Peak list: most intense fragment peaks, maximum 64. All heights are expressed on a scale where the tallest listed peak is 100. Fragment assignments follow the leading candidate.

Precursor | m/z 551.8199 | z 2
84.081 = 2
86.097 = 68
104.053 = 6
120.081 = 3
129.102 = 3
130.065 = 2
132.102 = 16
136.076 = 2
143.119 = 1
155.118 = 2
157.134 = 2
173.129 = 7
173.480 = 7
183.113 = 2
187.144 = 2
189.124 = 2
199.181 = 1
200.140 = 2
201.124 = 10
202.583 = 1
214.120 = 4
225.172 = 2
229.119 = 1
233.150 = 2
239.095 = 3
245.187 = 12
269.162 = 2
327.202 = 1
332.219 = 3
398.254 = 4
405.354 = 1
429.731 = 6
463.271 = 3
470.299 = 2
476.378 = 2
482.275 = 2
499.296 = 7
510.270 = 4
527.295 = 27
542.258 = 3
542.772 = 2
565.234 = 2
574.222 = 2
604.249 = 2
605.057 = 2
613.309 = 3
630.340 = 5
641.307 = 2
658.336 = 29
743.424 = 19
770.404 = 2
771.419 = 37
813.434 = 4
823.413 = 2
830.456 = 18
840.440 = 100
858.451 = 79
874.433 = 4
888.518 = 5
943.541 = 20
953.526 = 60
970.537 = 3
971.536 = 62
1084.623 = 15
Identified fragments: 132.102 y1 +L | 245.187 y2 +L | 332.219 y3 +S | 398.254 b3 +RLQ | 527.295 b4 +E | 658.336 b5 +M | 771.419 b6 +L | 858.451 b7 +S | 429.731 b7^2+ | 971.536 b8 +L | 510.270 b4-17 | 641.307 b5-17 | 840.440 b7-18 | 953.526 b8-18 | 499.296 a4 | 630.340 a5 | 743.424 a6 | 830.456 a7 | 943.541 a8 | 173.129 internal-LS-28 | 183.113 internal-LS-18 | 201.124 internal-LS | 86.097 immonium L/I | 104.053 immonium M
Candidate sequences:
1. RLQEMLSLL - 0.99
Modified residues: none; Calculated mass: 1101.6216 Da; Share of listed intensity explained: 84%; Bonds covered: 6 of 8; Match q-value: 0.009; Source protein: Up-regulator of cell proliferation (URGCP, Q8TCY9); Location: 72-80; Protein's organism: Homo sapiens; Observed mass: 1101.625 Da; Residues the ladder does not order: R1-Q3

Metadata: The analysed material came from Homo sapiens. Conditions of this sample: run type: fraction series; strain: SK-N-MC expressing HLA-A*02:01; material: cells; health: Ewing sarcoma; treatment: untreated; extract: HLA class I peptides (bb7.2 immunoprecipitation); fraction: 10. The analysis was done without digesting the sample with a protease. Instrument = Orbitrap Fusion.